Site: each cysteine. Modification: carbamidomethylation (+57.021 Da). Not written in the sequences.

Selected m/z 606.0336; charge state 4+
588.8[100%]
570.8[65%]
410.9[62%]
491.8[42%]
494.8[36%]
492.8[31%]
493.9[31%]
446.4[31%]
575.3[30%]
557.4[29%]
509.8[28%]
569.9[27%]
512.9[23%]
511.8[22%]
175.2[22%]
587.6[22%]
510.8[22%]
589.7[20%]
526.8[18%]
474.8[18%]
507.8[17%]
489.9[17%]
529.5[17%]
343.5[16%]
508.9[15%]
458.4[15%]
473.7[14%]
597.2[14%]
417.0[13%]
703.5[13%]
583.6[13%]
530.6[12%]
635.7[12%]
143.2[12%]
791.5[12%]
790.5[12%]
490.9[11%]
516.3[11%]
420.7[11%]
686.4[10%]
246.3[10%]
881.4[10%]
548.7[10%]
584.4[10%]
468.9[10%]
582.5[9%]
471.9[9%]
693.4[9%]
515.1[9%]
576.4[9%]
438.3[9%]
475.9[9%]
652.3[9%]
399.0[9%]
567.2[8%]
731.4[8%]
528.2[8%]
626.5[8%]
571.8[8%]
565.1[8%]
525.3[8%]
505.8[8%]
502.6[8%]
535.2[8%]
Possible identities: {"AADEAGQKDKDGDTASASQETVAR": "99%"}
Mods: none
Formula: C95H157N31O43
Matched intensity: 16%
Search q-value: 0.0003
Observed mass: 2420.105 Da
Residues the ladder does not order: D3-A5, G6-K10, D11-A17, T21-V22
Identified fragments: y4 = 446.4, y5 = 575.3, y1 = 175.2, b10^2 = 507.8, b5 = 458.4, y6 = 703.5, b2 = 143.2, y7 = 790.5, y6-NH3 = 686.4, y2 = 246.3, y5+i = 576.4

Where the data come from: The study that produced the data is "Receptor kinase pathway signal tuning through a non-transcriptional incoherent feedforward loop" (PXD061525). Organism(s): Arabidopsis thaliana. The sample: treatment: CLE45 peptide; material: seedlings; dose: 20 nM; time: 2 h treatment; extract: anti-GFP immunoprecipitate, MAKR5 gel band 60-100 kDa. The peptides result from digestion with trypsin. Instrument used: Orbitrap Fusion. Expect fragment mass errors of up to 0.5 m/z.